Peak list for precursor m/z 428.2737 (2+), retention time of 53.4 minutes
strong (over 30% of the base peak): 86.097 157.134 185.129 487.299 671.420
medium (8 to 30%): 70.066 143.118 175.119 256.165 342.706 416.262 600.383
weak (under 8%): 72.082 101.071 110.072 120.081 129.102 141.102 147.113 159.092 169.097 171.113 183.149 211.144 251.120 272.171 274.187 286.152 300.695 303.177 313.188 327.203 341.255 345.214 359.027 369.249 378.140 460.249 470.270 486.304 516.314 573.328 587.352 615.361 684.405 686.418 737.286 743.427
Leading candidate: ALAIALQR (confidence 85%); or ALALALQR (confidence 15%)
I/L variants: identical fragment masses.
Monoisotopic mass: 854.5338 Da
Precursor mass error: -1.1 ppm
What each peak is (best match):
175.12: y1
303.18: y2
416.26: y3
487.30: y4
600.38: y5
300.70: y5 2+
671.42: y6
185.13: b2
256.17: b3
369.25: b4
286.15: y2-NH3
470.27: y4-NH3
157.13: a2
341.26: a4
313.19: int ALQ
86.10: immonium L/I
101.07: immonium Q

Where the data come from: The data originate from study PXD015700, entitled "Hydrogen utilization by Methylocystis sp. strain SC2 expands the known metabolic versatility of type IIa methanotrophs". The sample was sourced from Methylocystis hydrogenophila. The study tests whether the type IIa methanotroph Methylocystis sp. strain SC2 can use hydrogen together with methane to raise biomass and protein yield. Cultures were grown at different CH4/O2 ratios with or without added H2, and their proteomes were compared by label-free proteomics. Recorded for this sample: strain: SC2; material: cells. The protein sample was treated with trypsin for digestion. The data come from Q Exactive.